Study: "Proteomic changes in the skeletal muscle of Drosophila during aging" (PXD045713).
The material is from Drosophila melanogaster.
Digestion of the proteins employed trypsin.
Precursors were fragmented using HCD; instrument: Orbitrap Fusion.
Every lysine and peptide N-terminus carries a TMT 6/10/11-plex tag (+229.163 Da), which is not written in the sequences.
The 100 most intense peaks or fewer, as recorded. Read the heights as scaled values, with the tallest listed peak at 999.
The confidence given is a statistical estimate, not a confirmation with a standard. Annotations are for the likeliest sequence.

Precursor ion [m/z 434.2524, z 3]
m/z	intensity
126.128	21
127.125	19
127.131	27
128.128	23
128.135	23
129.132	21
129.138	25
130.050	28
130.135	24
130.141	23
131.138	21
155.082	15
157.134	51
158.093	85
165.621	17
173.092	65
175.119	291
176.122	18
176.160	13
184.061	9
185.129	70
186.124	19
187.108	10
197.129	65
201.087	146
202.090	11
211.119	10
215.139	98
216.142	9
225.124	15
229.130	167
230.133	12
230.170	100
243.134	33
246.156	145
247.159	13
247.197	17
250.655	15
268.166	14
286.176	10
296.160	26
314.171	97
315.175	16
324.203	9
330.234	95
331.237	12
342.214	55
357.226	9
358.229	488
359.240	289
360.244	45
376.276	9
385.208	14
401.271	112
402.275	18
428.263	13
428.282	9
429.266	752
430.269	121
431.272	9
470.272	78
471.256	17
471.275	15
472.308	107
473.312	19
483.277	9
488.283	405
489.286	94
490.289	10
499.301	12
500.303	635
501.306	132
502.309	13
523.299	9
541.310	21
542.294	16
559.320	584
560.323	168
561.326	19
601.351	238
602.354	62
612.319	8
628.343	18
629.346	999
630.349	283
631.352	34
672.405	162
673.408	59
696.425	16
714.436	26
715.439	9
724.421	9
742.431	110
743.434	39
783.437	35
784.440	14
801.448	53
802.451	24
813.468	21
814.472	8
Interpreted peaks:
mz,ion
126.128,reporter ion
127.125,reporter ion
127.131,reporter ion
128.128,reporter ion
128.135,reporter ion
129.132,reporter ion
129.138,reporter ion
130.135,reporter ion
130.141,reporter ion
131.138,reporter ion
157.134,int. LA-28
158.093,y1-17
173.092,int. AE-28
175.119,y1
176.122,y1+i
185.129,int. LA
201.087,int. AE
202.090,int. AE+i
215.139,int. EL-28
216.142,int. EL-28+i
225.124,int. EL-18
229.130,y2-17
230.133,y2-17+i
230.170,cleaved tag
243.134,int. EL
246.156,y2
247.159,y2+i
296.160,int. AEL-18
314.171,int. AEL
315.175,int. AEL+i
330.234,a1
331.237,a1+i
342.214,y3-17
358.229,b1
359.240,y3
360.244,y3+i
385.208,int. AAEL
401.271,a2
402.275,a2+i
429.266,b2
430.269,b2+i
431.272,b2+2i
470.272,y4-18
471.256,y4-17
471.275,y4-18+i
472.308,a3
473.312,a3+i
483.277,b3-17
488.283,y4
489.286,y4+i
490.289,y4+2i
500.303,b3
501.306,b3+i
502.309,b3+2i
541.310,y5-18
542.294,y5-17
559.320,y5
560.323,y5+i
561.326,y5+2i
601.351,a4
602.354,a4+i
612.319,b4-17
629.346,b4
630.349,b4+i
631.352,b4+2i
672.405,y6
673.408,y6+i
714.436,a5
715.439,a5+i
724.421,b5-18
742.431,b5
743.434,b5+i
783.437,y7-18
784.440,y7-18+i
801.448,y7
802.451,y7+i
813.468,b6
814.472,b6+i
First choice: QAAELAEIAR 99%
Modified residues: only the fixed ones; Calculated monoisotopic mass: 1299.7350 Da; Cleavages seen: 9 of 9; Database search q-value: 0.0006; Protein: Uncharacterized protein CG45076 (CG45076, C0HK92); Location: 540-549; Species: Drosophila melanogaster; Measured neutral mass: 1299.735 Da; Stretches of unproven order: none